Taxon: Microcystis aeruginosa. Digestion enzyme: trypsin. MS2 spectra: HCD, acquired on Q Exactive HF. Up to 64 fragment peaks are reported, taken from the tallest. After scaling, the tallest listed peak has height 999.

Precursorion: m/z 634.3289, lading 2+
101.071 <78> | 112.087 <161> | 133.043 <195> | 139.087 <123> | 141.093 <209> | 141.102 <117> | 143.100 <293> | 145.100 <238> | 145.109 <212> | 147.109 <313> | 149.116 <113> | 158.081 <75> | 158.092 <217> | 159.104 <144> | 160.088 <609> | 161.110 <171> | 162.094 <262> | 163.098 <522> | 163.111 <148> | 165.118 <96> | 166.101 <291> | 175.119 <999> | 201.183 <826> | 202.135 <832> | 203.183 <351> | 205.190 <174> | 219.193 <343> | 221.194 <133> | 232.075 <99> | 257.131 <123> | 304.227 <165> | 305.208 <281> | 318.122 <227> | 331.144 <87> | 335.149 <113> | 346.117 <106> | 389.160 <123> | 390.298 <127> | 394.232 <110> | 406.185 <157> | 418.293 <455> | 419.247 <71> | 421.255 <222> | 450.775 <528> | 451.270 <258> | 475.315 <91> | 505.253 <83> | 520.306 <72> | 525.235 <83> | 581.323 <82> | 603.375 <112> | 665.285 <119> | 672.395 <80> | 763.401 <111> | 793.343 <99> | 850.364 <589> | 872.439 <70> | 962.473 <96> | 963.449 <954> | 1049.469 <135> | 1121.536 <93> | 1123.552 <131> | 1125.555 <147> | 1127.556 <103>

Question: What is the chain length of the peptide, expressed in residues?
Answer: Residues: 8.

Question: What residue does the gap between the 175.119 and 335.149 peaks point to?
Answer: The gap is 160.030, which matches cysteine (C) with carbamidomethylation, residue mass 160.031.

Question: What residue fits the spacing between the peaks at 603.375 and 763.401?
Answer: For a gap of 160.026, the match is cysteine (C) with carbamidomethylation, with residue mass 160.031.

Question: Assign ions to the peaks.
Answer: y(1) (175.12) | y(2) (335.15) | y(3) (406.19) | y(4) (505.25) | y(5) (665.29) | y(6) (793.34) | y(7) (850.36) | b(1) (418.29) | b(2) (475.32) | b(3) (603.38) | b(4) (763.40) | y(1)-NH3 (158.09) | y(2)-NH3 (318.12) | y(3)-NH3 (389.16) | a(1) (390.30) | internal-C[Carbamidomethyl]VA (331.14) | internal-GQC[Carbamidomethyl] (346.12) | imm. Q (101.07) | imm. R-NH3 (112.09) | imm. C(cam) (133.04)

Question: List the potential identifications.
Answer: [iTRAQ8plex]-LGQC[Carbamidomethyl]VAC[Carbamidomethyl]R
ID confidence: very strong

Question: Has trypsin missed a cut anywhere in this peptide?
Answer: None.

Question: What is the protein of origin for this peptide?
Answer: Fe-S cluster assembly protein (sufD, B0JGC4), residues 431 to 438.